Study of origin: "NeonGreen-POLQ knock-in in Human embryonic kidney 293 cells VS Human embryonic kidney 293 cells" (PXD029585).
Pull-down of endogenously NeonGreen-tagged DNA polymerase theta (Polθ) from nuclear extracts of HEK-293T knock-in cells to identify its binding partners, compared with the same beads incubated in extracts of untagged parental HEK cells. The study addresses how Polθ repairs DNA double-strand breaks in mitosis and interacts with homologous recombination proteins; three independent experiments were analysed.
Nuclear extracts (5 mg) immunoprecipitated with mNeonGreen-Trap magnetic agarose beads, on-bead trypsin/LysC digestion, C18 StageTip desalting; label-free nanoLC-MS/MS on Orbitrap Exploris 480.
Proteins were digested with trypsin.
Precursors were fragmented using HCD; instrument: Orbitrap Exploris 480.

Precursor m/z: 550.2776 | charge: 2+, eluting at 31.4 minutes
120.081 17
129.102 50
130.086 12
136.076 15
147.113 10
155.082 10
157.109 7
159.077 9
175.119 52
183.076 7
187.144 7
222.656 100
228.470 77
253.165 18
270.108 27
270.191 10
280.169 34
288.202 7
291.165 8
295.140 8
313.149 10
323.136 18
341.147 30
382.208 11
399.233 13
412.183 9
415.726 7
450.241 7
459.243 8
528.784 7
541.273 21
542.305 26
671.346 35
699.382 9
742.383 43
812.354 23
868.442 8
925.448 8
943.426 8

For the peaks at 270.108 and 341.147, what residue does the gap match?
The match is alanine (A): gap 71.039, residue mass 71.037.

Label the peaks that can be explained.
175.119: y1+
288.202: y2+
415.726: y7++
459.243: y8++
183.076: b2+
270.108: b3+
341.147: b4+
412.183: b5+
812.354: b8+
925.448: b9+
157.109: y1-H2O+
270.191: y2-H2O+
542.305: y4-NH3+
671.346: y5-NH3+
742.383: y6-NH3+
450.241: y8-H2O++
323.136: b4-H2O+
155.082: a2+
313.149: a4+
541.273: precursor-H2O++
159.077: internal AS

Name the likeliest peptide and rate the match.
[Gln->pyro-Glu]-QASAAEDRIR, probability 0.99

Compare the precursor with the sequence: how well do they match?
The m/z calculates to 550.2782, so the error is -1.0 ppm.

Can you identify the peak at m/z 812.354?
m/z 812.354, ion b8+, the first 8 residues (QASAAEDR), charge 1+.

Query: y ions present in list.
y1, y2, y7 and y8.

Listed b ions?
b2, b3, b4, b5, b8 and b9.